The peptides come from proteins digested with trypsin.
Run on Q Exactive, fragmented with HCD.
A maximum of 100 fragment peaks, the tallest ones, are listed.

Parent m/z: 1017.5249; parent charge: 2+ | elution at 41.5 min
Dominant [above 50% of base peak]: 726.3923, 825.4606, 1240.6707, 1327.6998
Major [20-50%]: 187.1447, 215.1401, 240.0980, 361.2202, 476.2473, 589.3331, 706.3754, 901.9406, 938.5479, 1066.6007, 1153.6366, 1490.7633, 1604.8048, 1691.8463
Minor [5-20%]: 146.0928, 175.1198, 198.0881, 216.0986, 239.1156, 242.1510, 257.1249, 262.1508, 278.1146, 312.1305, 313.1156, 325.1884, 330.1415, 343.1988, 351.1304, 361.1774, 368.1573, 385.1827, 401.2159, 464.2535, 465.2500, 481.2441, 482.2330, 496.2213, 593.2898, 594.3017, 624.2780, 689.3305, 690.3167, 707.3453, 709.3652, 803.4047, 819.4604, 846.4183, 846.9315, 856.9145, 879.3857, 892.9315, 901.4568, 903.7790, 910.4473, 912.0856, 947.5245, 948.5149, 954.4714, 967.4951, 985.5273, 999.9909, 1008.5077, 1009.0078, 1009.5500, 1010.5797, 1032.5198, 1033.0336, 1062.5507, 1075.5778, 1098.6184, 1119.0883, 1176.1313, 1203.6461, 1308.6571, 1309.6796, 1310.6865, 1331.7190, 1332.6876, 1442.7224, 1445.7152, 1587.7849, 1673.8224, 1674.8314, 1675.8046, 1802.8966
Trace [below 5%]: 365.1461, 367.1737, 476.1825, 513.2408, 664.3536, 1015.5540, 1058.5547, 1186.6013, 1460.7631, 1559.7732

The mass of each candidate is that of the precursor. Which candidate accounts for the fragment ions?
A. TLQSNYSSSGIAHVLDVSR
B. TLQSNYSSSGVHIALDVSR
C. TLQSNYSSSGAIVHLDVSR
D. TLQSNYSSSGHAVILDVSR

C; TLQSNYSSSGAIVHLDVSR. Matches (b and y ions) = 21 for A, 20 for B, 24 for C and 20 for D.

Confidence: confident, 99%
Annotation:
m/z 175.1198: y1
m/z 187.1447: a2
m/z 198.0881: QS-H2O internal
m/z 215.1401: b2
m/z 216.0986: QS internal
m/z 242.1510: LQ internal
m/z 262.1508: y2
m/z 278.1146: NY internal
m/z 312.1305: QSN-H2O internal
m/z 325.1884: b3-H2O
m/z 330.1415: QSN internal
m/z 343.1988: b3
m/z 361.2202: y3
m/z 365.1461: SNY internal
m/z 465.2500: VHLD internal
m/z 476.2473: y4
m/z 589.3331: y5
m/z 664.3536: y13++
m/z 689.3305: b6-H2O
m/z 690.3167: b6-NH3
m/z 707.3453: b6
m/z 709.3652: y6-NH3
m/z 726.3923: y6
m/z 825.4606: y7
m/z 846.4183: y16++
m/z 901.4568: y17-H2O++
m/z 901.9406: y17-NH3++
m/z 910.4473: y17++
m/z 938.5479: y8
m/z 1008.5077: parent-H2O++
m/z 1009.0078: parent-NH3++
m/z 1066.6007: y10
m/z 1153.6366: y11
m/z 1240.6707: y12
m/z 1308.6571: b13
m/z 1309.6796: y13-H2O
m/z 1310.6865: y13-NH3
m/z 1327.6998: y13
m/z 1445.7152: b14
m/z 1490.7633: y14
m/z 1587.7849: y15-NH3
m/z 1604.8048: y15
m/z 1673.8224: b16
m/z 1674.8314: b16 iso1
m/z 1691.8463: y16